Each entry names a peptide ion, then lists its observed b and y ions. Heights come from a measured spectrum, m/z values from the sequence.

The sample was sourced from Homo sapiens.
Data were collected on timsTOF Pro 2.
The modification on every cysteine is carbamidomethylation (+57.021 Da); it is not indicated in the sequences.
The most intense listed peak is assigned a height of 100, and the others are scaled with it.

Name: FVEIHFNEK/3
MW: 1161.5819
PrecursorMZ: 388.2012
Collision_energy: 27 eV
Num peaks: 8
195.603 9 y3^2
337.666 97 y5^2
390.198 100 y3
537.267 59 y4
626.330 62 b5
674.326 87 y5
787.410 81 y6
916.452 93 y7

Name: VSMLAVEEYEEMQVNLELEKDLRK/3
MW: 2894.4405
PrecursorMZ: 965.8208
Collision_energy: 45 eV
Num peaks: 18
318.148 41 b3
416.298 63 y3
431.232 100 b4
502.269 39 b5
531.325 42 y4
730.380 20 b7
788.462 51 y6
808.445 80 y13^2
859.423 19 b8
872.967 46 y14^2
1019.020 62 y16^2
1083.541 44 y17^2
1148.062 43 y18^2
1151.529 66 b10
1233.115 62 y20^2
1257.716 21 y10
1289.657 59 y21^2
1398.693 45 y23^2

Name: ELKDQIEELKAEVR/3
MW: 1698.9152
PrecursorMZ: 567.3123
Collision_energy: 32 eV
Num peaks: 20
274.187 29 y2
358.227 43 y6^2
403.230 13 y3
422.748 59 y7^2
428.724 40 b7^2
474.267 100 y4
487.269 56 y8^2
602.362 17 y5
607.841 37 y10^2
614.314 38 b5
665.354 20 y11^2
715.446 6 y6
727.398 15 b6
729.402 52 y12^2
785.944 27 y13^2
844.489 18 y7
856.441 15 b7
973.531 20 y8
985.484 15 b8
1098.568 8 b9

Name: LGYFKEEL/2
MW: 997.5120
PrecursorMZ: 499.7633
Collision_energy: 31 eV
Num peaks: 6
334.176 66 b3
518.282 100 y4
665.350 40 y5
828.414 74 y6
867.425 47 b7
885.435 33 y7

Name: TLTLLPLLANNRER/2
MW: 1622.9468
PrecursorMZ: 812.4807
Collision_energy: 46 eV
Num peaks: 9
316.187 94 b3
429.271 87 b4
542.355 20 b5
639.408 95 b6
752.492 48 b7
759.386 100 y6
872.470 52 y7
1082.607 87 y9
1195.691 26 y10

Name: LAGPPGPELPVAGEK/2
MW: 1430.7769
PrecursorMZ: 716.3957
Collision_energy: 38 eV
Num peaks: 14
333.177 45 y3
339.203 44 b4
404.214 100 y4
493.277 46 b6
600.335 64 y6
713.419 40 y7
719.372 19 b8
832.456 50 b9
842.462 75 y8
939.515 76 y9
996.536 48 y10
1028.578 35 b11
1093.589 60 y11
1247.663 53 y13

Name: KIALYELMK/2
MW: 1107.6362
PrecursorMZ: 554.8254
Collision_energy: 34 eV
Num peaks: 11
278.153 42 y2
391.237 75 y3
520.280 28 y4
589.371 23 b5
683.343 32 y5
718.413 33 b6
796.427 25 y6
831.497 39 b7
867.464 100 y7
962.538 5 b8
980.549 43 y8

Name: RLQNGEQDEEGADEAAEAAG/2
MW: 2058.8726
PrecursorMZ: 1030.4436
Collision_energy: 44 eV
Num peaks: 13
418.193 69 y5
489.230 48 y6
618.273 45 y7
698.358 100 b6
733.300 80 y8
804.337 58 y9
826.417 14 b7
861.358 67 y10
941.444 84 b8
1199.529 58 b10
1327.587 44 b12
1442.614 26 b13
1571.657 83 b14

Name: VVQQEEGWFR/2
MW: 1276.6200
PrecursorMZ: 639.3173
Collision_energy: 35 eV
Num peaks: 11
322.187 72 y2
455.261 100 b4
508.267 54 y3
565.288 86 y4
584.304 55 b5
694.331 68 y5
770.368 84 b7
823.373 74 y6
951.432 97 y7
1079.490 48 y8
1178.559 53 y9

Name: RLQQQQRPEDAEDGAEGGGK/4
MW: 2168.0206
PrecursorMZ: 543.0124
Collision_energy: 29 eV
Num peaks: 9
270.192 36 b2
447.220 17 y5
575.278 61 y7
640.329 100 b10^2
675.847 78 b11^2
690.305 32 y8
740.369 53 b12^2
819.348 14 y9
826.393 49 b14^2

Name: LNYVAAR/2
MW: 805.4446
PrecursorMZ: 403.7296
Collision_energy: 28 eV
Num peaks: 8
228.134 35 b2
246.156 45 y2
317.193 30 y3
391.198 31 b3
416.262 35 y4
561.303 26 b5
579.325 100 y5
693.368 55 y6

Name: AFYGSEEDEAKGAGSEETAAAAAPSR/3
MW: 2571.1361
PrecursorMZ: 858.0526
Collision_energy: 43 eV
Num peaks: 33
359.204 54 y3
382.176 29 b3
430.241 33 y4
439.198 30 b4
501.278 46 y5
526.230 29 b5
572.315 45 y6
609.292 39 y13^2
614.262 48 b11^2
643.352 100 y7
714.389 34 y8
737.368 45 y16^2
772.887 6 y17^2
784.315 20 b7
815.437 28 y9
894.922 43 y19^2
899.342 37 b8
944.480 27 y10
959.443 50 y20^2
965.403 28 b19^2
1000.921 32 b20^2
1036.440 29 b21^2
1067.480 33 y22^2
1073.522 17 y11
1095.991 25 y23^2
1099.422 32 b10
1160.554 31 y12
1177.523 35 y24^2
1217.576 34 y13
1288.613 35 y14
1345.634 5 y15
1355.575 10 b13
1412.596 41 b14

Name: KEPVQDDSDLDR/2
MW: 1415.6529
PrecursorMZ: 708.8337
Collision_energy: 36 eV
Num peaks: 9
454.266 81 b4
582.325 100 b5
605.289 96 y5
720.316 64 y6
812.378 64 b7
835.343 70 y7
963.401 63 y8
1159.523 81 y10
1288.565 37 y11

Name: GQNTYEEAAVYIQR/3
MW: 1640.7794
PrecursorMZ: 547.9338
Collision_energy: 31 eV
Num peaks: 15
186.087 4 b2
303.178 72 y2
401.178 40 b4
416.262 35 y3
579.325 69 y4
671.836 22 y11^2
678.393 26 y5
693.284 29 b6
749.430 83 y6
820.468 46 y7
822.326 100 b7
893.364 28 b8
949.510 19 y8
1063.469 22 b10
1078.553 17 y9